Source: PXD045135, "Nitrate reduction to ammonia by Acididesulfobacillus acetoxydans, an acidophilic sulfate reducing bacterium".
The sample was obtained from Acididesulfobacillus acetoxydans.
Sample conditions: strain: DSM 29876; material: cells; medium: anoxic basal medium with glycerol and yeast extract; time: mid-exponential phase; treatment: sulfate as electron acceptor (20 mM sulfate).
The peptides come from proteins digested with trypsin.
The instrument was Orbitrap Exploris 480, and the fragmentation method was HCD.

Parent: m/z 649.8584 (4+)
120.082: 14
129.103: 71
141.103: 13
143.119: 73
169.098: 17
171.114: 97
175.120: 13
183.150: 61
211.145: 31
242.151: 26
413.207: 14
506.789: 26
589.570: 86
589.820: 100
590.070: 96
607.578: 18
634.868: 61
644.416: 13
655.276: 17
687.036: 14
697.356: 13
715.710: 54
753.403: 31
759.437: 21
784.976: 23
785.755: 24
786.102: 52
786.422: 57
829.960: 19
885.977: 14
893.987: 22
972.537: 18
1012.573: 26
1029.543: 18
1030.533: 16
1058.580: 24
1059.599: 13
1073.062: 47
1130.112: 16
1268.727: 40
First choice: GLAPLSDGVQMMKPIADLDDLLKR [0.99]
Precursor error: +10.8 ppm
Bonds covered: 12 of 23
Source protein: fructose-bisphosphate aldolase (DEACI_0562, A0A8S0WYF7)
Residues: 117-140
Species: Acididesulfobacillus acetoxydans
Residues whose order the peaks leave open: G1-L2, D7-V9, M11-K13, P14-I15, A16-L18, D20-K23
Ions assigned: 141.103 int. AP-CO, 143.119 a2+, 169.098 int. AP, 171.114 b2+, 175.120 y1+, 183.150 int. PL-CO, 211.145 int. PL, 242.151 b3+, 413.207 int. PLSD, 589.570 y21++++, 589.820 y21++++ M+1, 590.070 y21++++ M+2, 634.868 y11++, 644.416 y5+, 715.710 y19+++, 753.403 y20+++, 759.437 y6+, 785.755 y21+++, 829.960 y14++, 893.987 y15++, 1029.543 y18++, 1058.580 y9+, 1073.062 y19++, 1268.727 y11+